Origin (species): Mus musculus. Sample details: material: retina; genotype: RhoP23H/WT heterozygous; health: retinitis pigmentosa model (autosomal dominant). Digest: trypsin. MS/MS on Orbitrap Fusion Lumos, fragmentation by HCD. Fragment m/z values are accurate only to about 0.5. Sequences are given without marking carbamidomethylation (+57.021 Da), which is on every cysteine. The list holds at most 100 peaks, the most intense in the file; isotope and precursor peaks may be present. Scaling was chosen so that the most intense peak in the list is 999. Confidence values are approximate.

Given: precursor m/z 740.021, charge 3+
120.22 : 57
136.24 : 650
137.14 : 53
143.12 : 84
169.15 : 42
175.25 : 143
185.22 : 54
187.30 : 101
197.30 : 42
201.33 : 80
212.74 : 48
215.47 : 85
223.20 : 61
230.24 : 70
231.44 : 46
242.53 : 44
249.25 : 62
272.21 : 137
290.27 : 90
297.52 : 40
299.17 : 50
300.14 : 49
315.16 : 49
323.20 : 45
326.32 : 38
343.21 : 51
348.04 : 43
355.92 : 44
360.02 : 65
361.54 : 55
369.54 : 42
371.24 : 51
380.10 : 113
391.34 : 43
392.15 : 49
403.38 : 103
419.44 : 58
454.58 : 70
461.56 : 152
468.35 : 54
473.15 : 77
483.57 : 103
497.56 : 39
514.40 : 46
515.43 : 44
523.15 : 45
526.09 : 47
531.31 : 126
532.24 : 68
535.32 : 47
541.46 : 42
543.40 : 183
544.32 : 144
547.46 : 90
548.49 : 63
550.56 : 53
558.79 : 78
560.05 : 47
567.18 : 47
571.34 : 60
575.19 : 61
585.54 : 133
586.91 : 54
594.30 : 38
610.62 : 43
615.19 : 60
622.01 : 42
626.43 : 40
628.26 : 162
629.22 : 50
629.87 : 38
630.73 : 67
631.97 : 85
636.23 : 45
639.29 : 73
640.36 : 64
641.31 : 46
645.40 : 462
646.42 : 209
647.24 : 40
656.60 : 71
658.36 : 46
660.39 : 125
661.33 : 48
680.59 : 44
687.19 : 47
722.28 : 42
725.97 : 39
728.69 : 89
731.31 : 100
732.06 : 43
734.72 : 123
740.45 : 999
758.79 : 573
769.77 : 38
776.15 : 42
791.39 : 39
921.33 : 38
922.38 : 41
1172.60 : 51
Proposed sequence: AAEFQLNDSASYYLNQLDR
Est. probability: 99%
Chemical formula: C97H144N26O34; Explained intensity: 30%; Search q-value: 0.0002; From protein: Guanine nucleotide-binding protein G(t) subunit alpha-2 (Gnat2, P50149); Observed mass: 2217.041 Da; Residues the ladder does not order: N7-S9, A10-Y12, Y13-L14
What each peak is: [(120.22, "Imm-F"), (136.24, "Imm-Y"), (143.12, "b2"), (175.25, "y1"), (272.21, "b3"), (290.27, "y2"), (391.34, "a4"), (403.38, "y3"), (419.44, "b4"), (461.56, "y7^2+"), (514.40, "y4-17"), (531.31, "y4"), (547.46, "b5"), (622.01, "y10^2+"), (645.40, "y5"), (646.42, "y5 isotope"), (656.60, "y11-18^2+"), (660.39, "b6"), (661.33, "b6 isotope")]